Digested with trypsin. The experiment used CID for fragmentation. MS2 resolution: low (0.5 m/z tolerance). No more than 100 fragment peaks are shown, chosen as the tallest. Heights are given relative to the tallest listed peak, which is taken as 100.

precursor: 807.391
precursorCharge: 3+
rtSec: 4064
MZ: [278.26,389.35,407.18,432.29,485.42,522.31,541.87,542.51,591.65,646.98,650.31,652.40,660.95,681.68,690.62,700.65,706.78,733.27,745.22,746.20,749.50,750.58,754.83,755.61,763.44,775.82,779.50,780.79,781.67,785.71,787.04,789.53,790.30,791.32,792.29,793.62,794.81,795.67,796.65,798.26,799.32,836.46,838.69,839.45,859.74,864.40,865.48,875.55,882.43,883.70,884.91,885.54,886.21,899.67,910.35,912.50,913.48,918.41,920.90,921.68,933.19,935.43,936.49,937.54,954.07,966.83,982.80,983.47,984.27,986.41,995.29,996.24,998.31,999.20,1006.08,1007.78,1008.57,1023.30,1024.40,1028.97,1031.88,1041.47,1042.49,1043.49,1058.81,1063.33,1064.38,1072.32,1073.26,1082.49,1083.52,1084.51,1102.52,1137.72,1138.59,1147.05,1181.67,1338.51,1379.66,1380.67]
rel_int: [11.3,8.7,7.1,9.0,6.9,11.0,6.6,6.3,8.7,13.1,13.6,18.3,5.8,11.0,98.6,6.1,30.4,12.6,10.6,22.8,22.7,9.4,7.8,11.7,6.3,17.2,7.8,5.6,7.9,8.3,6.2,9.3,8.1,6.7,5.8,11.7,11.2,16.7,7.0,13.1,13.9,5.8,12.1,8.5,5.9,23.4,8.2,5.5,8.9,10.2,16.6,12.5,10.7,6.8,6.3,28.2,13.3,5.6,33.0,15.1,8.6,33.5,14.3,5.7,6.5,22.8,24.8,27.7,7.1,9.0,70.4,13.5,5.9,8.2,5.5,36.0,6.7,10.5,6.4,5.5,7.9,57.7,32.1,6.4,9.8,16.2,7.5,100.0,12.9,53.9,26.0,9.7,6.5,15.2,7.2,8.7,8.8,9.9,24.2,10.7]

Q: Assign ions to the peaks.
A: 1072.32 -> b19++, 690.62 -> y12++, 995.29 -> y17++, 1041.47 -> b9, 1082.49 -> y9, 1007.78 -> b18++, 935.43 -> y8, 1042.49 -> b9 isotope, 706.78 -> y18+++, 912.50 -> b8, 1083.52 -> y9 isotope, 1379.66 -> y12, 864.40 -> y7, 749.50 -> y6, 652.40 -> b6, 884.91 -> y15++, 1137.72 -> b20++, 936.49 -> y8 isotope, 799.32 -> b7, 650.31 -> y5, 913.48 -> b8 isotope, 278.26 -> y2, 522.31 -> y4, 886.21 -> b16++, 1380.67 -> y12 isotope, 750.58 -> y6 isotope, 432.29 -> b4, 1181.67 -> y10, 865.48 -> y7 isotope, 754.83 -> y13++, 407.18 -> y3, 836.46 -> b15++, 660.95 -> b12-H2O++, 918.41 -> y8-NH3

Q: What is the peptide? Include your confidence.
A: MGDKGYFIEPTVFADVKDEMK
Confidence: 99%

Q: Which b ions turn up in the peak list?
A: b4, b6, b7, b8, b9, b15, b16, b18, b19 and b20.